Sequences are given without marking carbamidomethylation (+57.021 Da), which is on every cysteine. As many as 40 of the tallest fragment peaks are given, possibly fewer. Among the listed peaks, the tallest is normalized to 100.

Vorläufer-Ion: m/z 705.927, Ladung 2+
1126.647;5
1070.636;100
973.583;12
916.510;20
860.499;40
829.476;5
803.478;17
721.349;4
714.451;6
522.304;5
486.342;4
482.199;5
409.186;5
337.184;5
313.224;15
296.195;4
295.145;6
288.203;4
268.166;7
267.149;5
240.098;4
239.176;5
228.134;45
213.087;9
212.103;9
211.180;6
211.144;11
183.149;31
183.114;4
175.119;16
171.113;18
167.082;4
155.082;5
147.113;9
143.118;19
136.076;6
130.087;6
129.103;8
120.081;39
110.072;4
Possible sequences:
1) GLGLPLGPALALYR (near certain)
Chemical formula: C67H111N17O16
Monoisotopic mass: 1409.8395 Da
Bonds covered: 8 of 13
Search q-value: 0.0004
Neutral mass: 1409.839 Da
Residues the ladder does not order: G1-L2, P8-L10, A11-Y13
What each peak is: 175.119 -> y(1) | 522.304 -> y(4) | 803.478 -> y(7) | 860.499 -> y(8) | 973.583 -> y(9) | 1070.636 -> y(10) | 171.113 -> b(2) | 228.134 -> b(3) | 143.118 -> a(2) | 155.082 -> internal-GP | 183.149 -> internal-LP-28 | 211.144 -> internal-LP | 268.166 -> internal-GLP | 136.076 -> imm(Y)

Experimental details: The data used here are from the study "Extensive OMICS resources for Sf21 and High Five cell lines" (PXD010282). The study covers Spodoptera frugiperda and Trichoplusia ni. Sample conditions: strain: Sf21; material: cells; extract: tryptic peptides, high pH reversed-phase prefractionated; method: MaxQuant Andromeda peak list, HCD FTMS. Digest: trypsin. Fragments with a clear isotope pattern were recalculated as singly charged ions.